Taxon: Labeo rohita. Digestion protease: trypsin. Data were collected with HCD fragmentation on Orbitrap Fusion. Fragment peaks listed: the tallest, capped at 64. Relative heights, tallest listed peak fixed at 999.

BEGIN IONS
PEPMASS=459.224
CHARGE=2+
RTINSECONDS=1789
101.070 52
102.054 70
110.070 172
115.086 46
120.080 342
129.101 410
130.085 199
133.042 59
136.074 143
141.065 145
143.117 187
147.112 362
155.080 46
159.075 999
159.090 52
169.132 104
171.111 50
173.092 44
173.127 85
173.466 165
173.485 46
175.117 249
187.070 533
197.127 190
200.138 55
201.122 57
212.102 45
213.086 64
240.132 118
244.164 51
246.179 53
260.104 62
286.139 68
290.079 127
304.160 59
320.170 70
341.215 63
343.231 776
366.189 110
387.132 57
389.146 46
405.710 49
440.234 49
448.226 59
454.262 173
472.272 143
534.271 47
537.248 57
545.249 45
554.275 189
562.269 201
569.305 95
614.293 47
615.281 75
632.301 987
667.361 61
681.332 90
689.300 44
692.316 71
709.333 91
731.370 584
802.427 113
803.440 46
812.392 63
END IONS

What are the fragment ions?
159.075 -> a2; 632.301 -> y5; 343.231 -> y3; 731.370 -> y6; 187.070 -> b2; 129.101 -> y1-H2O; 147.112 -> y1; 130.085 -> y1-NH3; 197.127 -> PV internal; 143.117 -> AV-CO internal; 454.262 -> y4-H2O; 472.272 -> y4; 290.079 -> C[Carbamidomethyl]E internal; 366.189 -> y6^2+; 169.132 -> PV-CO internal; 615.281 -> y5-NH3; 102.054 -> E immonium; 286.139 -> b3; 260.104 -> VC[Carbamidomethyl] internal; 133.042 -> C(cam) immonium; 387.132 -> C[Carbamidomethyl]EP internal; 246.179 -> y2; 171.111 -> AV internal; 614.293 -> y5-H2O; 389.146 -> VC[Carbamidomethyl]E internal

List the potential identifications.
DAVC[Carbamidomethyl]EPVK
Certainty: 0.99
Further peaks fit a co-eluting peptide: RYQNFLNQHR [z=3] - 175.117 -> y1; 320.170 -> b2; 440.234 -> y3; 448.226 -> b3; 554.275 -> y4; 562.269 -> b4; 667.361 -> y5; 709.333 -> b5